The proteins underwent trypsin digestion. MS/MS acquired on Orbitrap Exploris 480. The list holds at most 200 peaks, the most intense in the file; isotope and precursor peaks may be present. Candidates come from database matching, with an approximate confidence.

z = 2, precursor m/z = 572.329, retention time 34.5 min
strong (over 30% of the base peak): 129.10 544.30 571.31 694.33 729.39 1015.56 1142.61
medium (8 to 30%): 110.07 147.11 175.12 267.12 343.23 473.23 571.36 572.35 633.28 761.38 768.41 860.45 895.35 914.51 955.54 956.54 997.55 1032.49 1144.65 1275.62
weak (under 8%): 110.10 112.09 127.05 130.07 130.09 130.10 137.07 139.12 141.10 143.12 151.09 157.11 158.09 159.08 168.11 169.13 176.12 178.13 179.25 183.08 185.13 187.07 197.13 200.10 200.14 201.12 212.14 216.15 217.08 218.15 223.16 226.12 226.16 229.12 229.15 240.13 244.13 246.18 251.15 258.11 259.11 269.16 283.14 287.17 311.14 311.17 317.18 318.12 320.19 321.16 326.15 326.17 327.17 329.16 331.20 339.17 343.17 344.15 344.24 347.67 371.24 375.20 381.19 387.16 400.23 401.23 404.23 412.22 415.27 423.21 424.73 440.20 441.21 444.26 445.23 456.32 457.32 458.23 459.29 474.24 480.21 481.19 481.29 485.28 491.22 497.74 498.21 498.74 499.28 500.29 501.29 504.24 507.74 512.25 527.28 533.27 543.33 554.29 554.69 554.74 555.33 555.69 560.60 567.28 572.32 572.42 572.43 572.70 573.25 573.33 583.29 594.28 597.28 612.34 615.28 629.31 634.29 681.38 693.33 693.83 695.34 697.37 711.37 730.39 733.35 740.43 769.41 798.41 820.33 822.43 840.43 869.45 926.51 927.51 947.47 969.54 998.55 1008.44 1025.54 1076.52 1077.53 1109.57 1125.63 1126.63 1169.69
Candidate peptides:
1. KTGKPVEWAK 99%
PTMs: none
Bonds covered: 8 of 9
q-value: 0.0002
Residues the ladder does not order: P5-V6
Fragment matches: 129.10 y1-18, 130.09 y1-17, 130.10 y1-18 M+1, 147.11 y1, 200.14 y2-18, 201.12 y2-17, 212.14 b2-18, 218.15 y2, 269.16 b3-18, 287.17 b3, 404.23 y3, 415.27 b4, 499.28 b9^2+, 533.27 y4, 729.39 y6, 730.39 y6 M+1, 740.43 b7, 914.51 y8, 926.51 b8, 927.51 b8 M+1, 997.55 b9, 998.55 b9 M+1, 1015.56 y9